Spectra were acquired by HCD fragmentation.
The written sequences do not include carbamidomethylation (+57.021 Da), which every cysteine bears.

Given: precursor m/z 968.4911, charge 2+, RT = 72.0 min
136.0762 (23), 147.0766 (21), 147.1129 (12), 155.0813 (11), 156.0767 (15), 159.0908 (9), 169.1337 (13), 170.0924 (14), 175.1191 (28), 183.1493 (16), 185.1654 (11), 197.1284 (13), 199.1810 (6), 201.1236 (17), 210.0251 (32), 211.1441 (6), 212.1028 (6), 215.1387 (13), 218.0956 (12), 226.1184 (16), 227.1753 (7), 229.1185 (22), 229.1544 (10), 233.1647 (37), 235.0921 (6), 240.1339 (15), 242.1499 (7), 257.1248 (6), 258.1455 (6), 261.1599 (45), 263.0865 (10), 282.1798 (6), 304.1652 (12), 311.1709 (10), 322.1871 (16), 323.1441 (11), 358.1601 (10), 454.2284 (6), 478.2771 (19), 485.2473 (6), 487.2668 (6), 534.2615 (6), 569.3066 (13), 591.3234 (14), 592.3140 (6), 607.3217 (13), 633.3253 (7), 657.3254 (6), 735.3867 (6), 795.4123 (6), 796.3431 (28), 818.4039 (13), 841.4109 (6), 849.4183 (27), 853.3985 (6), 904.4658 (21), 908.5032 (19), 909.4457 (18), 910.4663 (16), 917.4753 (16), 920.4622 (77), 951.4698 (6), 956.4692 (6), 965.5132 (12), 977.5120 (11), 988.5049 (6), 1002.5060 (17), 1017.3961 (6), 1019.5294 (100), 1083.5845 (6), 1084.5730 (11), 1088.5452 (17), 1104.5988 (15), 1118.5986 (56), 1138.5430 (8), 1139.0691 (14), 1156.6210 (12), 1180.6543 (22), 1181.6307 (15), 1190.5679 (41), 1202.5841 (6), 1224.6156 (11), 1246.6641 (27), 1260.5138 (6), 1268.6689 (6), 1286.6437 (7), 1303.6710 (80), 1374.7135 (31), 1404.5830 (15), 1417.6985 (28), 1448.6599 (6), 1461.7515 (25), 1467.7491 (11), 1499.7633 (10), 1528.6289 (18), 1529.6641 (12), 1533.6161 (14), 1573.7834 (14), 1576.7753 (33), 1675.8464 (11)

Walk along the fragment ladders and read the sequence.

Converting the precursor at m/z 968.4911 (2+) to neutral mass gives 1934.968 Da.

y-ion ladder, read starting at the C-terminus, from H2O plus a proton (19.018):
y1 175.1191: +156.1013 = R
y2 322.1871: +147.0680 = F
y? 478.2771: +156.0900 = a gap that may be R, or G + V (this step gives no order)
y? 607.3217: +129.0446 = E
y? 735.3867: +128.0650 = Q
y? 849.4183: +114.0316 = N
y? 920.4622: +71.0439 = A
y? 1019.5294: +99.0672 = V
y? 1118.5986: +99.0692 = V
y? 1246.6641: +128.0655 = Q
y? 1303.6710: +57.0069 = G
y? 1374.7135: +71.0425 = A
y? 1461.7515: +87.0380 = S
y? 1576.7753: +115.0238 = D
y? 1675.8464: +99.0711 = V
Delta (MH+ - last y): 260.13 = a gap that may be L/I + M(+15.99), or P + Y (this step gives no order)

Here is the b series, read from the N-terminus and starting from a proton (1.007):
b2 261.1599: +260.1526 = a gap that may be F + L/I (this step gives no order)
b? 633.3253: +372.1654 = possibly W + W
b? 818.4039: +185.0786 = a gap that may be A + N, or G + Q (this step gives no order)
b? 917.4753: +99.0714 = V

Reading, N- to C-terminus: <gap 260.1526>VDSAGQVVANQE<gap 156.0900>FR (unresolved stretches are given as masses).

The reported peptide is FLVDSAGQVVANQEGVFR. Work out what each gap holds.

260.1526: FL, 260.152 by calculation
156.0900: GV, 156.090 by calculation
Whole peptide: calculated 1934.985 Da, measured 1934.968.

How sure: fairly confident
Interpreted peaks:
y1	175.1191
a2	233.1647
internal AGQ	257.1248
b2	261.1599
internal GVF	304.1652
y2	322.1871
y4	478.2771
y5	607.3217
b6	633.3253
y6	735.3867
b8	818.4039
y7	849.4183
b9	917.4753
y8	920.4622
y9-NH3	1002.5060
y9	1019.5294
y10	1118.5986
y11	1246.6641
y12-NH3	1286.6437
y12	1303.6710
y13	1374.7135
y14	1461.7515
y15	1576.7753
y16	1675.8464